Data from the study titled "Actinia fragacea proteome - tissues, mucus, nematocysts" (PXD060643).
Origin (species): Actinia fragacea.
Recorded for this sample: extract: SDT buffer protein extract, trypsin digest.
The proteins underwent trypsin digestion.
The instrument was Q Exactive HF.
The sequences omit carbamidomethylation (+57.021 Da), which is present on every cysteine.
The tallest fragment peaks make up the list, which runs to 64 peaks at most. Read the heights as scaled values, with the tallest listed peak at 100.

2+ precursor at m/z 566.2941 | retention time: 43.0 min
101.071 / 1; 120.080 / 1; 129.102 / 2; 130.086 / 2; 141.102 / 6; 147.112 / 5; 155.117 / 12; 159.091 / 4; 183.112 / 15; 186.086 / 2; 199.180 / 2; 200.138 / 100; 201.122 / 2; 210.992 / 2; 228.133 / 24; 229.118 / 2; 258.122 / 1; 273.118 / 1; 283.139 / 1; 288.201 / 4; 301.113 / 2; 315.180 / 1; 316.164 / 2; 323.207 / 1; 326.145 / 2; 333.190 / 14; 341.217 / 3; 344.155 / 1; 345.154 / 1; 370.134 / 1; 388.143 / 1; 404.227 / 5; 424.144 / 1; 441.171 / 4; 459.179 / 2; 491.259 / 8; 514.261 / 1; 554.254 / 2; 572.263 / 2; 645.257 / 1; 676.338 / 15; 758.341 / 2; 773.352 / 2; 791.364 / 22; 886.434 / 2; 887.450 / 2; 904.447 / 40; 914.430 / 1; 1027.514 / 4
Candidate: NILDGQSAWK
Reliability: 99%
Modified residues: none
Share of listed intensity explained: 79%
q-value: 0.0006
Source protein: Major antigen-like (LOC116302485, A0A6P8ILG1)
Order not fixed by the main ion series: N1-I2, G5-Q6
Fragment annotation:
101.071  immonium Q
129.102  y1-H2O
130.086  y1-NH3
147.112  y1
159.091  immonium W
186.086  internal GQ
200.138  a2
201.122  internal LD-CO
228.133  b2
229.118  internal LD
258.122  internal AW
273.118  internal GQS
301.113  internal DGQ
315.180  y2-H2O
316.164  y2-NH3
323.207  b3-H2O
333.190  y2
341.217  b3
344.155  internal GQSA
345.154  internal SAW
388.143  internal DGQS
404.227  y3
491.259  y4
676.338  y6
773.352  y7-H2O
791.364  y7
886.434  y8-H2O
904.447  y8